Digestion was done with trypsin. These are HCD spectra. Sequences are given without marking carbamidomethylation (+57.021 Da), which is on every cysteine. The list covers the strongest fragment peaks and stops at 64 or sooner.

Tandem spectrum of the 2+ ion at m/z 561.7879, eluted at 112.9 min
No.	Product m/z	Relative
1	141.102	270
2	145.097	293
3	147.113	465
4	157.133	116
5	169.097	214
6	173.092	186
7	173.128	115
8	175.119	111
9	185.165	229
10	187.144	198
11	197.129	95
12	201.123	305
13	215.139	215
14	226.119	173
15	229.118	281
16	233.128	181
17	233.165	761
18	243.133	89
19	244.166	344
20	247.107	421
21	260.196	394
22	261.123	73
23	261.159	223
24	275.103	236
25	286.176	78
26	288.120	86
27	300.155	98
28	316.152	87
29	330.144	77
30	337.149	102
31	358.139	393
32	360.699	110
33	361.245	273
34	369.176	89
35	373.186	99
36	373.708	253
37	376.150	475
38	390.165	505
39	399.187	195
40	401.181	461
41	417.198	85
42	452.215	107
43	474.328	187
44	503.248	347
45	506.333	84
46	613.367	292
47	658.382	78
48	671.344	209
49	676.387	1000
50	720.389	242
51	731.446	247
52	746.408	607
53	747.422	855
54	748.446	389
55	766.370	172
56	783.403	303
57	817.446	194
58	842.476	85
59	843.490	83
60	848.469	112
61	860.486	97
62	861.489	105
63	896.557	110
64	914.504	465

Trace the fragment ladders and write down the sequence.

The precursor ion (m/z 561.7879, charge 2+) has a neutral mass of 1121.561 Da.

y ions in order from the C-terminus, measured from water plus a proton (19.018):
y1 147.113: +128.095 = K
y2 260.196: +113.083 = L/I
y3 361.245: +101.049 = T
y4 474.328: +113.083 = L/I
y6 676.387: +202.059 = a mass that would fit A + M, or D + S
y7 747.422: +71.035 = A
y8 848.469: +101.047 = T
Difference between MH+ and the last y ion: 274.10 = perhaps H + H

b ions in order from the N-terminus, measured from a proton (1.007):
b(n) 275.103: +274.096 = a gap, left open
b(n) 376.150: +101.047 = T

So far the sequence reads [274.096 Da]TA[202.059 Da]LTLK, with masses in place of the unread parts. L stands for leucine or isoleucine, which have the same mass.

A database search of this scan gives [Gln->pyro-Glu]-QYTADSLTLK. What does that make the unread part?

274.096 = [Gln->pyro-Glu]-QY (calculated 274.095)
202.059 = DS (calculated 202.059)
Its calculated mass is 1121.560 Da, and the precursor gives 1121.561.

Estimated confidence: 99%
Peak labels:
676.39,y6+
747.42,y7+
376.15,b3+
147.11,y1+
247.11,a2+
260.20,y2+
358.14,b3-H2O+
361.25,y3+
275.10,b2+
474.33,y4+
848.47,y8+
316.15,int. DSL
288.12,int. TAD
417.20,int. DSLT
658.38,y6-H2O+